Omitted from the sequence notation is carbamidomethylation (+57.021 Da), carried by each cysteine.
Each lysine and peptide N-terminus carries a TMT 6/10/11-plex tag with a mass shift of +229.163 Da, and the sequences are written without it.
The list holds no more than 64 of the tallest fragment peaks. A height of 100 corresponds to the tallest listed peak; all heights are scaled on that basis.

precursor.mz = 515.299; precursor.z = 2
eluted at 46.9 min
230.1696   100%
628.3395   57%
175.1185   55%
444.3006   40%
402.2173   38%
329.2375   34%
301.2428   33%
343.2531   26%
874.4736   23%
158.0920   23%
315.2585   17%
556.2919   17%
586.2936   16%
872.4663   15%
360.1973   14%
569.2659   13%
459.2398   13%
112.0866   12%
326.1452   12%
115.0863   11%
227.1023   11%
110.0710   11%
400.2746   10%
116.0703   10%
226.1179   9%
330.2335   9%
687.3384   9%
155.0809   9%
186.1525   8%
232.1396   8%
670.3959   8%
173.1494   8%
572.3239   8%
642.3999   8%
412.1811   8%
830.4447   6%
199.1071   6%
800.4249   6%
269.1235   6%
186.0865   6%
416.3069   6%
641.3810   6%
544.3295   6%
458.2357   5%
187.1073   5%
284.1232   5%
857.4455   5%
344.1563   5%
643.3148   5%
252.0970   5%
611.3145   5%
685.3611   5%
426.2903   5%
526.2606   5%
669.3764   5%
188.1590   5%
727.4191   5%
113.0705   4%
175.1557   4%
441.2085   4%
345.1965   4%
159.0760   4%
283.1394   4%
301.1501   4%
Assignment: LTPQ[Deamidated]GQR (high, 95%)
Backbone bonds with an ion: 5 of 6; Neutral mass: 1028.583 Da; Order taken from the database: P3-Q4
Marked peaks: {"whole tag": 230.1696, "y1": 175.1185, "b2": 444.3006, "b1": 343.2531, "y1-NH3": 158.0920, "a1": 315.2585, "y5": 586.2936, "y3": 360.1973, "y5-NH3": 569.2659, "imm R-NH3": 112.0866, "y6": 687.3384, "b4": 670.3959, "a4": 642.3999, "internal-PQ[Deamidated]GQ": 412.1811, "a2": 416.3069, "internal-PQ[Deamidated]G": 284.1232, "b2-H2O": 426.2903, "b5": 727.4191}

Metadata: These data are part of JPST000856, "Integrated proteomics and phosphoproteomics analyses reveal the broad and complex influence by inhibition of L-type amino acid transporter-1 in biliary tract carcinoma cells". Sample: Homo sapiens. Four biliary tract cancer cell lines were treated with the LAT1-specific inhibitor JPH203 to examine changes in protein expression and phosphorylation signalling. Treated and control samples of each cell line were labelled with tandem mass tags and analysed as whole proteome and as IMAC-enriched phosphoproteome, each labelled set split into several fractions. Sample conditions: strain: HuCCT1; material: biliary tract cancer cells; extract: whole proteome. Enzyme used for proteolysis: trypsin. The measurements were made on Q Exactive.